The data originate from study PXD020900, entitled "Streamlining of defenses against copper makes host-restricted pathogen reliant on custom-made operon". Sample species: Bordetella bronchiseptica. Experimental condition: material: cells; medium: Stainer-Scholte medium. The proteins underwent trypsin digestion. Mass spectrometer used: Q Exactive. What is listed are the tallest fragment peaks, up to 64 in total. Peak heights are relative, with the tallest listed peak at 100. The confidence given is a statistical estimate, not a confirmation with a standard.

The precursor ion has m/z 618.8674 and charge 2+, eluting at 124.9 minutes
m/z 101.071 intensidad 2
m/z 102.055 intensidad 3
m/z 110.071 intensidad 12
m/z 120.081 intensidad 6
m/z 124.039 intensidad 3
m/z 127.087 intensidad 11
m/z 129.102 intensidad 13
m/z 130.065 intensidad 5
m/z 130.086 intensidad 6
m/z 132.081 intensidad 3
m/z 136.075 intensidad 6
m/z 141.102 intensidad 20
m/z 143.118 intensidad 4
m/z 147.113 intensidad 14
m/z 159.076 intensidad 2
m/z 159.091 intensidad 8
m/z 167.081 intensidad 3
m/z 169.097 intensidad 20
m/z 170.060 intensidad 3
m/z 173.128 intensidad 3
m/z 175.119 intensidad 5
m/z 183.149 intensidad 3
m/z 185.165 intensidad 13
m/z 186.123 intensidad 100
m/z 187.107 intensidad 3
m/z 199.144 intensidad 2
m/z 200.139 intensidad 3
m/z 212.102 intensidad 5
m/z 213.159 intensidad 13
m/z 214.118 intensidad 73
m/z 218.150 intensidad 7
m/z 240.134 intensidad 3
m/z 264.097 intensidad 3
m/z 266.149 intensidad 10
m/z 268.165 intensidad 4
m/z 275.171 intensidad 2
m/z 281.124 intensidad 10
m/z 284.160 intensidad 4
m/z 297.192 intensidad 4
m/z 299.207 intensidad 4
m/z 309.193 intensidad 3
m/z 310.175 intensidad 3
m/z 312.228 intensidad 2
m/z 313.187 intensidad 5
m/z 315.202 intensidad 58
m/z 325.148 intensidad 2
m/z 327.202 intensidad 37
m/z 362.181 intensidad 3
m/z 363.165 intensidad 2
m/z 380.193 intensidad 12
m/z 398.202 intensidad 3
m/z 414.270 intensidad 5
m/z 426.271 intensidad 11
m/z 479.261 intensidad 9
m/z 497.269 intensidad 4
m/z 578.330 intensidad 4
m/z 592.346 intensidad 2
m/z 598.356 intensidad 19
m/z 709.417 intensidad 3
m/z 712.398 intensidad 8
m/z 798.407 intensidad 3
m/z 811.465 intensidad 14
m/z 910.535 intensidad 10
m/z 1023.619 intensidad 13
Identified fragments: {"186.12": "a2+", "214.12": "b2+", "315.20": "y3+", "327.20": "b3+", "141.10": "internal-PA-CO", "169.10": "internal-PA", "598.36": "y6+", "147.11": "y1+", "811.47": "y8+", "1023.62": "y10+", "213.16": "internal-VL", "185.17": "internal-VL-CO", "129.10": "y1-H2O+", "426.27": "b4+", "910.54": "y9+", "266.15": "internal-PSV-H2O", "712.40": "y7+", "218.15": "y2+", "130.09": "y1-NH3+", "212.10": "internal-NP", "313.19": "internal-VVN", "414.27": "y4+", "268.17": "internal-VPA", "284.16": "internal-PSV", "299.21": "a3+", "297.19": "y3-H2O+", "398.20": "internal-VNPS", "310.18": "b3-NH3+", "200.14": "y2-H2O+", "309.19": "b3-H2O+", "187.11": "internal-SV", "199.14": "internal-VV", "312.23": "internal-VLV"}
Assignment: NVLVVNPSVPAK 0.99
Calculated mass: 1235.7238 Da; Bonds covered: 9 of 11; Neutral mass: 1235.720 Da; Cleavage: one end was not made by the enzyme; Residues the ladder does not order: N1-V2, P7-S8